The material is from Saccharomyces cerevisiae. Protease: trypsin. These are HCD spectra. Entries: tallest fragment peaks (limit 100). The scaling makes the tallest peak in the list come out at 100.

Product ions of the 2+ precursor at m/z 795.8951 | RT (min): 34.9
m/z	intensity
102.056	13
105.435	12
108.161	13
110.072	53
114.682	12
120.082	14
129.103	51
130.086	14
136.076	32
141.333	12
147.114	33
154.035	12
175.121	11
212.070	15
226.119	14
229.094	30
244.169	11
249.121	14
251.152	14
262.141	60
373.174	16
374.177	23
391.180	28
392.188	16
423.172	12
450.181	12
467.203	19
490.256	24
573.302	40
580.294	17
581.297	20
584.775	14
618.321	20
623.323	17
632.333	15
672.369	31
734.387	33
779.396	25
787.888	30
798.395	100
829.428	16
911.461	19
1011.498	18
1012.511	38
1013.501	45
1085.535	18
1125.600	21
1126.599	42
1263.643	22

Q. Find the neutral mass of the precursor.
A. 1589.776 Da, the result of (m/z minus 1.00728) times 2.

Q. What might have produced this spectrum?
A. NNTHLTFSSVVEDK
Reliability: almost certain, 99%

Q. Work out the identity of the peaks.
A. 102.056 = immonium E, 110.072 = immonium H, 120.082 = immonium F, 129.103 = y1-H2O, 130.086 = y1-NH3, 147.114 = y1, 212.070 = b2-NH3, 229.094 = b2, 262.141 = y2, 373.174 = y3-H2O, 391.180 = y3, 450.181 = b4-NH3, 467.203 = b4, 490.256 = y4, 580.294 = b5, 1011.498 = y9

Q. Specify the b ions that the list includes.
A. b2, b4 and b5.